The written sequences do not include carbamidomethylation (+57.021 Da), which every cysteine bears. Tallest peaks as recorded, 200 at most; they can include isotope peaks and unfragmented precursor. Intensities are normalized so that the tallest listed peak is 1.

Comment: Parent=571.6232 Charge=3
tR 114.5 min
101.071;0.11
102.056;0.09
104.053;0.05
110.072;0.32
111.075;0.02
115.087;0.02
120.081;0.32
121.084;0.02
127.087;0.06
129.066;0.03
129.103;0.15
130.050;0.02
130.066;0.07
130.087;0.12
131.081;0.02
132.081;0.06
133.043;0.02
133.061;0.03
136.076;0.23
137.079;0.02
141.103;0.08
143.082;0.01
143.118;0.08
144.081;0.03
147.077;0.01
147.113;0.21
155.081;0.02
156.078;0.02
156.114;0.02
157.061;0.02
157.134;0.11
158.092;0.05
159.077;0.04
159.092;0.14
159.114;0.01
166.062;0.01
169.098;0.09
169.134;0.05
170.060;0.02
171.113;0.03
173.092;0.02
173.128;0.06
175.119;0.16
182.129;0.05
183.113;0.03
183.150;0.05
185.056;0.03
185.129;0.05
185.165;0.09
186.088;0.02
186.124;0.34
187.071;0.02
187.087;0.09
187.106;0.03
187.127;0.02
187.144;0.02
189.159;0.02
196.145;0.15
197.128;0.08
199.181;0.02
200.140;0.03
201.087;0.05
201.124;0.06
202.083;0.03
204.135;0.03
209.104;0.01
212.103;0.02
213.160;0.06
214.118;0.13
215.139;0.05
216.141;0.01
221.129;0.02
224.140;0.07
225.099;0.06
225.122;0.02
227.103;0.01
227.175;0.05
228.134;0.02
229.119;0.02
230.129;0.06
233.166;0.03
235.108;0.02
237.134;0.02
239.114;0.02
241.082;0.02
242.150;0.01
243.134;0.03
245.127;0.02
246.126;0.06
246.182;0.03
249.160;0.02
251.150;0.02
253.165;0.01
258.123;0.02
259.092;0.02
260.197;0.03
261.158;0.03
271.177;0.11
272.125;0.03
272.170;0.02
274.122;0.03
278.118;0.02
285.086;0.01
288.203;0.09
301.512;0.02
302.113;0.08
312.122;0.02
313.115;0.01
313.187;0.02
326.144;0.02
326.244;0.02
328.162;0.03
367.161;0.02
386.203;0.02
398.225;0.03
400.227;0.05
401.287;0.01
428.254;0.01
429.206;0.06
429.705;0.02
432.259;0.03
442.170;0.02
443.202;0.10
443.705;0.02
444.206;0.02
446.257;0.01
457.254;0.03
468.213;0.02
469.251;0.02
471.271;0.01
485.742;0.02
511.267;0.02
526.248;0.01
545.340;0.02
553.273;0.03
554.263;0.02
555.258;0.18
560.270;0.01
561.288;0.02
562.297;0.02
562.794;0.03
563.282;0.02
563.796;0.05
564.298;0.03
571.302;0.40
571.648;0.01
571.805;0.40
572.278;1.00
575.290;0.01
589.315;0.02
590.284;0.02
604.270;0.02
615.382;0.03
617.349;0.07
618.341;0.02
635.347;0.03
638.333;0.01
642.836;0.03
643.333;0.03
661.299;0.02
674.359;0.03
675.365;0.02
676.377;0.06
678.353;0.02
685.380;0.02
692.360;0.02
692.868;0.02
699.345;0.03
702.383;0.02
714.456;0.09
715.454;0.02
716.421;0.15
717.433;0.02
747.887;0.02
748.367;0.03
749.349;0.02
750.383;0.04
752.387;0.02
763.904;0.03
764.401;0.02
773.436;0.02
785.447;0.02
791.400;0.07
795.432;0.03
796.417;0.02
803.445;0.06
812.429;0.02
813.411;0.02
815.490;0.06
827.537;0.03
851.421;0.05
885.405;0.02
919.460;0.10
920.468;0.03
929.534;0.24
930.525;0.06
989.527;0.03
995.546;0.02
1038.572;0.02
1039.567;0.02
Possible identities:
* SNQVSAHWSVEEIVK - 99%
Molecular formula: C75H117N21O25
Precursor error: -3.0 ppm
Share of listed intensity explained: 18%
Bond coverage: 11 of 14
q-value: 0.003
Order not fixed by the main ion series: S5-A6, E11-I13
Marked peaks: 101.071 immonium Q, 102.056 immonium E, 110.072 immonium H, 111.075 immonium H 13C, 129.103 y1-18, 130.087 y1-17, 147.113 y1, 159.092 immonium W, 185.056 b2-17, 202.083 b2, 246.182 y2, 313.115 b3-17, 429.206 b4, 563.796 y9^2, 564.298 y9^2 13C, 604.270 b11-18^2, 617.349 y5, 642.836 y11^2, 643.333 y11^2 13C, 692.360 y12^2, 692.868 y12^2 13C, 716.421 y6, 747.887 y13-17^2, 785.447 y7-18, 803.445 y7, 813.411 y14^2, 989.527 y8

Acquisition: A survey of the proteomes of about 100 taxonomically diverse organisms from all kingdoms of life (bacteria, archaea, protists, fungi, plants, animals), measured with one standardized workflow using a microstructured chromatography column. Eukaryotic digests were split into 8 high-pH reversed-phase fractions, while prokaryotes were measured as single runs. The data are used to compare proteome composition across species and to train peptide property prediction. For digestion, trypsin was used. Instrument: Q Exactive, HCD.